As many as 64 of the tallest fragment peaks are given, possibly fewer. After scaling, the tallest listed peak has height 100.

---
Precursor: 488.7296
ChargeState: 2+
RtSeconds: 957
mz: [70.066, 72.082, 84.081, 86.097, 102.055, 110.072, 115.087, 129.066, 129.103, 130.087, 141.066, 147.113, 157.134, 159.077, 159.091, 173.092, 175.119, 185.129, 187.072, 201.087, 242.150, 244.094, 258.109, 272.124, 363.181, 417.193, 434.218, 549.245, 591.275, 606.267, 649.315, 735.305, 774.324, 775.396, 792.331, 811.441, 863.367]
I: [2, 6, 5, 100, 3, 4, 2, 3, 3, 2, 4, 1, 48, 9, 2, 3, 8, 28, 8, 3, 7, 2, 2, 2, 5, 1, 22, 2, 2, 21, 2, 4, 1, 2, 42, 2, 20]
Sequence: LAGEGDAGMR
Chance of being right: 0.99
Alternative assignments: nothing close
Theoretical neutral mass: 975.4444 Da
Explained intensity: 88%
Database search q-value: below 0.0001
Protein's organism: Paracoccus denitrificans
Precursor neutral mass: 975.445 Da
Residues the ladder does not order: G8-M9
Identified fragments:
imm. L/I 86.097
a2 157.134
y8 792.331
b2 185.129
y4 434.218
y6 606.267
y9 863.367
internal-GE-CO 159.077
y1 175.119
internal-GE 187.072
b3 242.150
y3 363.181
y7 735.305
internal-AG 129.066
imm. E 102.055
y5 549.245
internal-AGE 258.109
internal-GEG 244.094
y8-H2O 774.324
y4-NH3 417.193

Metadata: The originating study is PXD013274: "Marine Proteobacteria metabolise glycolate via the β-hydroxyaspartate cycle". The sample material stems from Paracoccus denitrificans PD1222. Sample details: strain: PD1222; material: cells; time: mid-exponential phase; extract: SDS lysate, tryptic peptides (SP3). The protein sample was treated with trypsin for digestion. Instrument = Q Exactive.